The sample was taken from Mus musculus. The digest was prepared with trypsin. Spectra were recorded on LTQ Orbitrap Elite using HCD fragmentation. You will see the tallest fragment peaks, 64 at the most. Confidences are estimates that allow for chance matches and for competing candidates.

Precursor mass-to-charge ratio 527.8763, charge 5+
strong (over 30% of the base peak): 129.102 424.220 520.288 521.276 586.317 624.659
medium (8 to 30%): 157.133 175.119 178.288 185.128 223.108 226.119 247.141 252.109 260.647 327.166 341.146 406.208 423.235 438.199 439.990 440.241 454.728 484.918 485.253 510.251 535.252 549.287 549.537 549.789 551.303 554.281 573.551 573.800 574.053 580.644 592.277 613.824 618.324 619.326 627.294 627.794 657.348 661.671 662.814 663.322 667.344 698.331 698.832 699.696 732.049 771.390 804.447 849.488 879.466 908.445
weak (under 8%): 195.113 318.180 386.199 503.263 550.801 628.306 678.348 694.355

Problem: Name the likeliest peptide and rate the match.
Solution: ESKPPPQDPLRSPVAQHNHPTFR
Reliability: confident, 99%
Also possible: nothing close

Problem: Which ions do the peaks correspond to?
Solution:
y1 175.119
int. PP 195.113
int. PQ 226.119
int. HN 252.109
y4^2 260.647
b3-18 327.166
int. PQD 341.146
y6^2 386.199
y3-17 406.208
y3 423.235
b4-18 424.220
int. PPQD 438.199
y7^2 454.728
y4-17 503.263
y4 520.288
b5-18 521.276
int. PPPQD 535.252
y9^2 554.281
y15^3 586.317
b6-18 618.324
y16^3 624.659
y5 657.348
y17^3 667.344
y18^3 699.696
y19^3 732.049
y6 771.390
y7 908.445

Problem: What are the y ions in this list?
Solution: y1, y3, y4, y5, y6, y7, y9, y15, y16, y17, y18 and y19.